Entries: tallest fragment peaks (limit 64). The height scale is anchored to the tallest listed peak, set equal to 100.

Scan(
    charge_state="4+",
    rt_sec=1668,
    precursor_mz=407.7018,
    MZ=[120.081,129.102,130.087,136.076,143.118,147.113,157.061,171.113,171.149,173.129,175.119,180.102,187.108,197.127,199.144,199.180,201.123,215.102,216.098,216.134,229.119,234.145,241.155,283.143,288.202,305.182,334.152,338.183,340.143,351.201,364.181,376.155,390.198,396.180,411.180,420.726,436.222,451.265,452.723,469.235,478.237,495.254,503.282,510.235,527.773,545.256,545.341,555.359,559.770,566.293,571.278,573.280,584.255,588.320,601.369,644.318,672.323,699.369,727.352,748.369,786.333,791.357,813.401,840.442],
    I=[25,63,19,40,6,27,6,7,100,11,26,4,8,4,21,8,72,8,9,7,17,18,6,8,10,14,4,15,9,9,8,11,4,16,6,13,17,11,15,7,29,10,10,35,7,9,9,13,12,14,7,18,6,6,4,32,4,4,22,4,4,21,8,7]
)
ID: LGGGSEDAKEIMQHR - 0.90
Modifications: none
Precursor error: -0.2 ppm
Share of listed intensity explained: 7%
Measured neutral mass: 1626.778 Da
Interpreted peaks: y1 +R 175.119, y4 +MQH 571.278, y6 +EI 813.401, y8+++ +AK 338.183, y11++ +SED 672.323, b2 +LG 171.113, a2 143.118
Probable co-eluting peptide: VVDLM[Oxidation]AHMASK [z=3] - y1 147.113, b2 199.144, y2 234.145, y3 305.182, y4 436.222, y5 573.280, y6 644.318, y7 791.357

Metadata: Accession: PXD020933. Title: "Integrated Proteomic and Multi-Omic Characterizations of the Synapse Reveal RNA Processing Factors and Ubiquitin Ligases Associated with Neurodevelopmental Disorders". Organisms in this study: Homo sapiens and Mus musculus. Experimental condition: strain: hiPSC-derived induced neurons; material: induced neurons; time: 3 weeks; extract: postsynaptic density fraction. The sample was digested using trypsin. Fragmentation by HCD; spectra measured on Q Exactive.